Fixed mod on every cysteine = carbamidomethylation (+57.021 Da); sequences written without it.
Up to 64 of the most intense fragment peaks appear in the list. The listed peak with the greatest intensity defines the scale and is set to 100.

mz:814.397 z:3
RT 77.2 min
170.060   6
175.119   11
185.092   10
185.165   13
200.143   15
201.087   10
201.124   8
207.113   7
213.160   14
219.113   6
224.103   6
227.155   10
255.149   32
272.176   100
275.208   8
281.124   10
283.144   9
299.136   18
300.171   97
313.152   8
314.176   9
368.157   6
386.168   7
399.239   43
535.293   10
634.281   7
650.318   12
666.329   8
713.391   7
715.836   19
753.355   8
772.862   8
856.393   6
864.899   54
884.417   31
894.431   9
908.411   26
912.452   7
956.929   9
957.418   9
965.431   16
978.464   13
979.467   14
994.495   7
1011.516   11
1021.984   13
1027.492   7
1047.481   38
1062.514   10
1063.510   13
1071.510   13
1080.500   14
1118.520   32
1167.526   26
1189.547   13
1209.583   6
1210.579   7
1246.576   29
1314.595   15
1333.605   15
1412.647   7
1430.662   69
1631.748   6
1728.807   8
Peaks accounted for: 275.208: y2; 884.417: y7; 1047.481: y8; 1118.520: y9; 1189.547: y10; 1246.576: y11; 1333.605: y12; 1430.662: y13; 715.836: y13^2; 772.862: y14^2; 1631.748: y15; 1728.807: y16; 864.899: y16^2; 908.411: y17^2; 965.431: y18^2; 1021.984: y19^2; 1071.510: y20^2; 300.171: b2; 399.239: b3; 713.391: b6; 1011.516: b9; 1412.647: y13-H2O; 856.393: y16-NH3^2; 956.929: y18-NH3^2; 1062.514: y20-H2O^2; 994.495: b9-NH3; 272.176: a2; 185.092: SP internal; 185.165: LV-CO internal; 213.160: LV internal; 219.113: AF internal; 281.124: NSP-H2O internal; 299.136: NSP internal; 313.152: PSGA internal; 386.168: NSPS internal
Ranked matches: {"WLVLNSPSNPSGAAYAFDEM(+15.99)KK": "high"}
Formula: C110H165N27O34S; Explained intensity: 71%; Cleavages seen: 15 of 21; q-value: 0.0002; From protein: Aminotransferase (EHO51_08570, A0A3G8M4Z8); Residues whose order the peaks leave open: W1-L2, A16-M20

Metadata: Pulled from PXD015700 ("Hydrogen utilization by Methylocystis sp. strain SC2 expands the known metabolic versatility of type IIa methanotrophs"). The specimen is from Methylocystis hydrogenophila. Cell pellets lysed by sonication in 2% sodium deoxycholate with TCEP at 95 °C, alkylated with iodoacetamide, digested with LysC and trypsin, SDC removed with TFA, C18 desalted; label-free LC-MS/MS on Q Exactive. Experimental condition: strain: SC2; material: cells. Enzyme used for proteolysis: trypsin. The instrument used was Q Exactive.